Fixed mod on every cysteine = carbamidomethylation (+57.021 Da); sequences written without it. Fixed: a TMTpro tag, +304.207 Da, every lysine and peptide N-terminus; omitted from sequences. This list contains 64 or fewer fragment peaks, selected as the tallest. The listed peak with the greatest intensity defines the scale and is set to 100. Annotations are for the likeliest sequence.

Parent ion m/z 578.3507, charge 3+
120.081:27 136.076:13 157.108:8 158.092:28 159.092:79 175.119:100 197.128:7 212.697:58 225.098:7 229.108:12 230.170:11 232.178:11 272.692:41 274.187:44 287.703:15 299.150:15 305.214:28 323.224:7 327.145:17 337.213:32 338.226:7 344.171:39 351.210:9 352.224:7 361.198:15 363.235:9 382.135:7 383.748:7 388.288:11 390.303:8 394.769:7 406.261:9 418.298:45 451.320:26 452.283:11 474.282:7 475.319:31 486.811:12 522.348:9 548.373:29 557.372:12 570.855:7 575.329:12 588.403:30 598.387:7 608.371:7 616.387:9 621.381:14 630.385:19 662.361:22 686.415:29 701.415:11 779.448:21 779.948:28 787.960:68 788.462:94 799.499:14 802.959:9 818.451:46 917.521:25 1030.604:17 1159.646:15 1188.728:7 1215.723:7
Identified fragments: y1-H2O = 157.108, y1-NH3 = 158.092, W immonium = 159.092, y1 = 175.119, b2^2 = 287.703, whole tag = 305.214, y2-NH3 = 344.171, b3^2 = 352.224, y2 = 361.198, a1 = 390.303, b1 = 418.298, y3 = 474.282, b6^2 = 486.811, b2-NH3 = 557.372, b8-H2O^2 = 570.855, y4 = 575.329, b9-H2O^2 = 621.381, b9^2 = 630.385, y5 = 662.361, b3-NH3 = 686.415, b4-NH3 = 799.499, y7 = 818.451, y8 = 917.521, y9 = 1030.604, y10 = 1159.646
Proposed peptides:
#1 LREIVGVSTIWR [firm, 99%]
Modifications: only the fixed ones | Formula: C73[13C]7H134N20[15N]2O20 | Mass error: -1.0 ppm | Matched intensity: 45% | Bond coverage: 11 of 11 | Stretches of unproven order: none

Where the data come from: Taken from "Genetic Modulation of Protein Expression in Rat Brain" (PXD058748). The sample analysed here came from Rattus norvegicus. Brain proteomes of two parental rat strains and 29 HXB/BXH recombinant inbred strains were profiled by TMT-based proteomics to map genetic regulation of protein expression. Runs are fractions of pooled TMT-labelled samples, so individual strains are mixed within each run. Recorded for this sample: material: whole brain. Proteolytic enzyme: trypsin. The fragmentation method was HCD, and the measurements were made on Orbitrap Fusion.